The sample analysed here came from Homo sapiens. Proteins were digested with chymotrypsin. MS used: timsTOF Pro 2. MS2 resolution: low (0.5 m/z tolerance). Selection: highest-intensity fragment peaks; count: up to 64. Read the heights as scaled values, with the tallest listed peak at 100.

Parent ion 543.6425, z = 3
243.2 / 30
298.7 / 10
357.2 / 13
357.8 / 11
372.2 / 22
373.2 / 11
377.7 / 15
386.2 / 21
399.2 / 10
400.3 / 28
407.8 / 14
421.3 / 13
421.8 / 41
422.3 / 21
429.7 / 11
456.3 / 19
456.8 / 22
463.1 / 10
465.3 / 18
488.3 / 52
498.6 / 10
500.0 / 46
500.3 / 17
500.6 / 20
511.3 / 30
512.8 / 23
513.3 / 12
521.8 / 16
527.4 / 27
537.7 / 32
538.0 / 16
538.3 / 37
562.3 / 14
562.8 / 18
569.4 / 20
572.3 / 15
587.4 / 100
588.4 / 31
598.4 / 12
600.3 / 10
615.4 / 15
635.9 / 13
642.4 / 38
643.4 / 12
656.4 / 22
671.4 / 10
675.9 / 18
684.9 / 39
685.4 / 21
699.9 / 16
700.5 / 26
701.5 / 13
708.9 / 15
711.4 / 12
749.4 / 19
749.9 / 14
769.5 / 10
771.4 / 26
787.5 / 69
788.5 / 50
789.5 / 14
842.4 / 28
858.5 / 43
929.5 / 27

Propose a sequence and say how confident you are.
RKDIEEASLVKVEL, 0.99

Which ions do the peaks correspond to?
243.2  y2-H2O
372.2  a3
400.3  b3
421.8  b7²⁺
429.7  y8²⁺
465.3  b8²⁺
488.3  y4
500.0  b13³⁺
513.3  b4
521.8  b9²⁺
537.7  prec-H2O³⁺
569.4  y5-H2O
587.4  y5
588.4  y5 isotope
615.4  y11²⁺
642.4  b5
643.4  b5 isotope
684.9  b12²⁺
700.5  y6
701.5  y6 isotope
749.4  b13²⁺
771.4  b6
787.5  y7
842.4  b7
858.5  y8
929.5  b8

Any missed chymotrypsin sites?
The sequence shows 1: after L9.